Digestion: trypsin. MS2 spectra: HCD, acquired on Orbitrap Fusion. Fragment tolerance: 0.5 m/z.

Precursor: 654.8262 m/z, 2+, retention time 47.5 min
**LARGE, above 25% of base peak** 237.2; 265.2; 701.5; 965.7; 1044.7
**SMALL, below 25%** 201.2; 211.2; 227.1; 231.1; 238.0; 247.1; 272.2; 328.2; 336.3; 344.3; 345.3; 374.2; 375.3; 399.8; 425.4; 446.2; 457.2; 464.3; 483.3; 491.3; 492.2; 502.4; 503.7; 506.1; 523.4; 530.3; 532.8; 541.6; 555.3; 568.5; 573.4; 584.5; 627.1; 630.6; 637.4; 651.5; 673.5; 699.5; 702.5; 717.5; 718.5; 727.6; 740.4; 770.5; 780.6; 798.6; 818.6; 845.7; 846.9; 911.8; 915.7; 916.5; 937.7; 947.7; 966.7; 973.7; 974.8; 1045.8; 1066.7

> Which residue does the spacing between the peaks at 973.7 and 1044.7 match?
That is a gap of 71.0, so it matches alanine (A) (residue mass 71.0).

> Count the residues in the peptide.
12 amino acid residues.

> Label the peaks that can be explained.
344.3,y3
491.3,y4
717.5,y6
845.7,y7
973.7,y9
1044.7,y10
265.2,b2
336.3,b3
464.3,b5
818.6,b8
965.7,b9
699.5,y6-H2O
237.2,a2
718.5,y6 13C
966.7,b9 13C
974.8,y9 13C
1045.8,y10 13C

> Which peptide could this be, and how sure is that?
TYAGAKPEFPLD
Certainty: 0.99
Close rivals: -

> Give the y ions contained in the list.
y3, y4, y6, y7, y9 and y10.

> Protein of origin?
Auxin transport protein BIG (BIG, Q9SRU2), residues 2154 to 2165 (other genes whose proteins hold it: 4).